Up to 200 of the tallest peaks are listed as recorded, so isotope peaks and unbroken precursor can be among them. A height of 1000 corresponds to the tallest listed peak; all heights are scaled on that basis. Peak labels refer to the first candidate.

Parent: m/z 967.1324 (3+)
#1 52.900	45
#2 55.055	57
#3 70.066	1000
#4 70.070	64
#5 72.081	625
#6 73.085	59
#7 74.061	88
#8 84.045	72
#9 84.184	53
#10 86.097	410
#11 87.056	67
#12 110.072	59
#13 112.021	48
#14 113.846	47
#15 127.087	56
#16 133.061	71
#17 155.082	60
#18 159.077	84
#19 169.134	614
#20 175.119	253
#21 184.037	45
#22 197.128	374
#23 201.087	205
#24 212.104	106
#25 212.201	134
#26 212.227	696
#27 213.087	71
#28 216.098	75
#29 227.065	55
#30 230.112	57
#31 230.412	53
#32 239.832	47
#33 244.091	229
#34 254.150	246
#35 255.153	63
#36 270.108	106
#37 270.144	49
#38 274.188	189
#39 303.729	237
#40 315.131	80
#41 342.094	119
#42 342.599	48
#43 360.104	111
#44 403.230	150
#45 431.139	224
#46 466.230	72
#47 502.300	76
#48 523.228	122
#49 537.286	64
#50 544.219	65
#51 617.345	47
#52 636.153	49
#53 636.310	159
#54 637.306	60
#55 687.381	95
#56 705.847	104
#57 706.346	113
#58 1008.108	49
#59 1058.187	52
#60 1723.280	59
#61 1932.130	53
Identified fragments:
ion	m/z
y1	175.12
y2	274.19
y3	403.23
y4	502.30
y6	687.38
y13(2+)	705.85
b2	244.09
b3	315.13
b5	523.23
b6	636.31
b2-NH3	227.07
a2	216.10
internal-GP-CO	127.09
internal-GP	155.08
internal-VP-CO	169.13
internal-VP	197.13
internal-AE	201.09
internal-PN	212.10
internal-PD	213.09
internal-PVG	254.15
internal-GPD	270.11
internal-EDD-H2O	342.09
internal-EDD	360.10
internal-AEDD	431.14
internal-PVGPD	466.23
immonium P	70.07
immonium V	72.08
immonium E-H2O	84.05
immonium L/I	86.10
immonium N	87.06
immonium H	110.07
immonium V iso1	73.09
internal-PVG iso1	255.15
y13(2+) iso1	706.35
Candidates, best first:
  DQAAHLPNIAEDDVPVGPDEEANVEVR (confidence 0.90)
Molecular formula: C122H191N35O47
Monoisotopic mass: 2898.3632 Da
Precursor mass error: +4.2 ppm
Matched intensity: 73%
Bond coverage: 10 of 26
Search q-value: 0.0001
From protein: Serine--tRNA ligase (serS, A0A3F3H1T6)
Position in protein: 99-125
Protein's organism: Fructobacillus tropaeoli
Observed mass: 2898.375 Da

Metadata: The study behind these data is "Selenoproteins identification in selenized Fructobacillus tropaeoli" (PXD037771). Source organism: Fructobacillus tropaeoli. Cell-free extract separated by SEC (Superdex 200) with ICP-MS detection of Se; main peak collected, reduced (DTT), alkylated (iodoacetamide), trypsin digested on filter; nanoLC C18 90 min gradient, Q Exactive HF MS/MS. Sample details: strain: CRL 2034; material: cell-free extract; medium: MRSf; time: 24 h growth; extract: size-exclusion chromatography selenium peak fraction, trypsin digest. The digestion used trypsin. The peptide ions were fragmented by HCD; the mass spectrometer was Q Exactive HF.